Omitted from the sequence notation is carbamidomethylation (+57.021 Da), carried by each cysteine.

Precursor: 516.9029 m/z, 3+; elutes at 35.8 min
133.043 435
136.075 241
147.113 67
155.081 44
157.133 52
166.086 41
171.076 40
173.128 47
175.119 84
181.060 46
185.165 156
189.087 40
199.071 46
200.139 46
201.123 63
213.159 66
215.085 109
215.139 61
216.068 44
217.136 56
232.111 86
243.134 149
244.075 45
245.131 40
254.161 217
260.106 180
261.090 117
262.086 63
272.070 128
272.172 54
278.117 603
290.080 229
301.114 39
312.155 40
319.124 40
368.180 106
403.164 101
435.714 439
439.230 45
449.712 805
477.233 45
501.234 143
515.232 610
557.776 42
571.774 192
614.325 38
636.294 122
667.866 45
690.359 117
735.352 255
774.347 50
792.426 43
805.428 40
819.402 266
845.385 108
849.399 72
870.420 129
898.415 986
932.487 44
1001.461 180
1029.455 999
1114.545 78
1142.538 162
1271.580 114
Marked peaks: {"y2": 278.117, "b2": 254.161, "b7": 735.352, "b7^2": 368.180, "b8": 898.415, "b8^2": 449.712, "b9": 1029.455, "b9^2": 515.232, "b10": 1142.538, "b10^2": 571.774, "b11": 1271.580, "b11^2": 636.294, "y2-H2O": 260.106, "a8": 870.420, "a9": 1001.461, "a10": 1114.545, "int(LE-CO)": 215.139, "int(ML-CO)": 217.136, "int(LE)": 243.134, "int(ML)": 245.131, "int(EC-CO)": 262.086, "int(EC-H2O)": 272.070, "int(EC)": 290.080, "int(LEC)": 403.164, "C(cam) immonium": 133.043, "Y immonium": 136.075}
Ranked matches: {"RPHETGGYMLECV": "confident, 98%"}
Mods: only the fixed ones | Chemical formula: C65H101N19O21S2 | Calculated monoisotopic mass: 1547.6861 Da | Precursor error: +0.5 ppm | Explained intensity: 71% | Bonds covered: 6 of 12 | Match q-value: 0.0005 | Protein match: Fibronectin (FN1, P02751) | Protein positions: 156-168 | Protein's organism: Homo sapiens

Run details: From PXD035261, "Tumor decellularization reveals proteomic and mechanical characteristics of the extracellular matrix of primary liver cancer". The sample was prepared from Homo sapiens. The digestion used trypsin. Measured on Orbitrap Fusion Lumos (HCD).